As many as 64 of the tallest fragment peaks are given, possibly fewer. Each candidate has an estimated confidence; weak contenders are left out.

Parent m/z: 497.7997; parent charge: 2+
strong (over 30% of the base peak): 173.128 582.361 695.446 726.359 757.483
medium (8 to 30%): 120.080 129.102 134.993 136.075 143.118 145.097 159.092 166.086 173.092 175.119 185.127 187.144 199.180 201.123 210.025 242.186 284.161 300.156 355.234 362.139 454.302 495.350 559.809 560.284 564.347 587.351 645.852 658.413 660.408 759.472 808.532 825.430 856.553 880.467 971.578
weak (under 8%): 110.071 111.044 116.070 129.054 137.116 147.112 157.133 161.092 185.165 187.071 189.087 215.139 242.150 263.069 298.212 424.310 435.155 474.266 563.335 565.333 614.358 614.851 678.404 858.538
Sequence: ADILQVGLR(+10.01) 0.99
Theoretical neutral mass: 993.5846 Da
Precursor error: +0.2 ppm
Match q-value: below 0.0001
Protein match: Polyadenylate-binding protein-interacting protein 1 (PAIP1, Q9H074)
Protein positions: 293-301
Organism: Homo sapiens
Fragment annotation: y1 185.127; y2 298.212; y3 355.234; y4 454.302; y5 582.361; y6 695.446; y7 808.532; b2 187.071; b3 300.156; y5-NH3 565.333

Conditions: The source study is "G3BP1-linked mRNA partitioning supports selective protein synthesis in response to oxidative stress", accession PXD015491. The sample was sourced from Homo sapiens. Recorded for this sample: strain: PC-3; material: cells; extract: streptavidin pull-down of APEX-biotinylated proteins; silac mix: light empty-vector APEX control and heavy APEX-G3BP1. Protease for the digest: trypsin. Fragmentation by HCD; spectra measured on Orbitrap Fusion Lumos.